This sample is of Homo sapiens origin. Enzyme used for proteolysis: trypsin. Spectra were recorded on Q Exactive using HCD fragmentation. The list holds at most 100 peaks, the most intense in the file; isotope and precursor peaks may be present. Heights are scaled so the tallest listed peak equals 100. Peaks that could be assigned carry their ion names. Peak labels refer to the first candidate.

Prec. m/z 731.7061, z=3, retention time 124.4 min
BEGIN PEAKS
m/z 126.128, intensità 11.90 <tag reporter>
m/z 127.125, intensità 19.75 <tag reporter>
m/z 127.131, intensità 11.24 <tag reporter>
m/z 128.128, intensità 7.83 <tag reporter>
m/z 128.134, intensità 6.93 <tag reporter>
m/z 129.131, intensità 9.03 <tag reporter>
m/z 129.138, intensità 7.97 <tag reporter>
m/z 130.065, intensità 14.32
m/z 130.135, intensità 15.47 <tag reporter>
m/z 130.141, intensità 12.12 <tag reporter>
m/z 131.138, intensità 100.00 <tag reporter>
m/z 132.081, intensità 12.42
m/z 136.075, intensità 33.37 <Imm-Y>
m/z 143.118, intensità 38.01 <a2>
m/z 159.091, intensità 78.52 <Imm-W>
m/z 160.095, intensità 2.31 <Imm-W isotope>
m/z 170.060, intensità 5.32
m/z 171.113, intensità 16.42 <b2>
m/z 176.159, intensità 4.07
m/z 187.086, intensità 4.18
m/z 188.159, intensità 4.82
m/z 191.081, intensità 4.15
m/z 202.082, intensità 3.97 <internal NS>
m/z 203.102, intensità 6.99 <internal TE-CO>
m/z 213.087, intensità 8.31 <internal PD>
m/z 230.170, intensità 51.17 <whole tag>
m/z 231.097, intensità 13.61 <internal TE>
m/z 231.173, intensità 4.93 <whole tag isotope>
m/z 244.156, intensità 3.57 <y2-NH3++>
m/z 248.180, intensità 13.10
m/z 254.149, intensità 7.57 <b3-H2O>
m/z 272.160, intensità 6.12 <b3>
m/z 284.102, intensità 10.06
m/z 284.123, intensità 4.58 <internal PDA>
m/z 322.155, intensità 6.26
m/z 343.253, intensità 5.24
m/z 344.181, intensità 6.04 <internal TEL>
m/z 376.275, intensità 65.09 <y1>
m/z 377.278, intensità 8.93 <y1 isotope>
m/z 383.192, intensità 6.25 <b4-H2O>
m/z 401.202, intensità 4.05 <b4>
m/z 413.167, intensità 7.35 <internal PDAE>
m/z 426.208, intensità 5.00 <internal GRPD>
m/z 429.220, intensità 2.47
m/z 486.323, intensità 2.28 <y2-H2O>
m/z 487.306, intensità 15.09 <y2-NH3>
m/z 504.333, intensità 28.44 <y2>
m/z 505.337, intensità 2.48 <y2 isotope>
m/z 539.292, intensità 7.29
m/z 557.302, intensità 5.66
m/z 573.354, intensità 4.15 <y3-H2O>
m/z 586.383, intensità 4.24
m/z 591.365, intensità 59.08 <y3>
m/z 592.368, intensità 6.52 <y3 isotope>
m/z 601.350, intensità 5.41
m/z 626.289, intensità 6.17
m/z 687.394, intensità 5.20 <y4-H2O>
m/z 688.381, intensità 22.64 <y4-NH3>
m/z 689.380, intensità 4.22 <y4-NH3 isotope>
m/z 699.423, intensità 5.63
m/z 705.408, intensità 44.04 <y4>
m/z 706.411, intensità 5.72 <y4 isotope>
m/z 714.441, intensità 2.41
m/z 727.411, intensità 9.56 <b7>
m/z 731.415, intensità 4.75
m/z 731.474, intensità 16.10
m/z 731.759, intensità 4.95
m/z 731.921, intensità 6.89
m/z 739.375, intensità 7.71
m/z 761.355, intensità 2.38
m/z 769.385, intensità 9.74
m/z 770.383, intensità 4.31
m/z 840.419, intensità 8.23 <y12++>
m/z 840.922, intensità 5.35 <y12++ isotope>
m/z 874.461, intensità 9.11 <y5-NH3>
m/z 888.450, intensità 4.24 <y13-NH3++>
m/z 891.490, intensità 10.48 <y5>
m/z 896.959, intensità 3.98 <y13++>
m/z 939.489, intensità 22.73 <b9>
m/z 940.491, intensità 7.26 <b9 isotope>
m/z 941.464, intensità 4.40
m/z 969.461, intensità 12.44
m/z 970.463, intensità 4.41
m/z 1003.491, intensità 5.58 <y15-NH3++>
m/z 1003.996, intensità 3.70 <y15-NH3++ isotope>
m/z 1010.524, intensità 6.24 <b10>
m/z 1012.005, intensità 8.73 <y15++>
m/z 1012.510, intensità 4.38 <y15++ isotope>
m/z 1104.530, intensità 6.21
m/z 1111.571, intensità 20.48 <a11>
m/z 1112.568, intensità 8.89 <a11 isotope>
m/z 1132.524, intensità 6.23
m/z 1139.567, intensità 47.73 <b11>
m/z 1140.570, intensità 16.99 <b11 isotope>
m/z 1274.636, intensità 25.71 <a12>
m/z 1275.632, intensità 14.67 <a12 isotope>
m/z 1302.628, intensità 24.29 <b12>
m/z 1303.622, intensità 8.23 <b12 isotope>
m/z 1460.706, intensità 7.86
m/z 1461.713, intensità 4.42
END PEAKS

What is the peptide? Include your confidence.
AVTELGRPDAEYWNSQK[+229.1629] - 99%

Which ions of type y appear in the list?
y1, y2, y3, y4, y5, y12, y13 and y15.

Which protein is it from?
HLA class II histocompatibility antigen, DRB1 beta chain (HLA-DRB1, P01911), residues 78 to 94; it is shared, with other genes numbering 2.

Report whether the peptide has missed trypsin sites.
The peptide contains none.

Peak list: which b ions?
b2, b3, b4, b7, b9, b10, b11 and b12.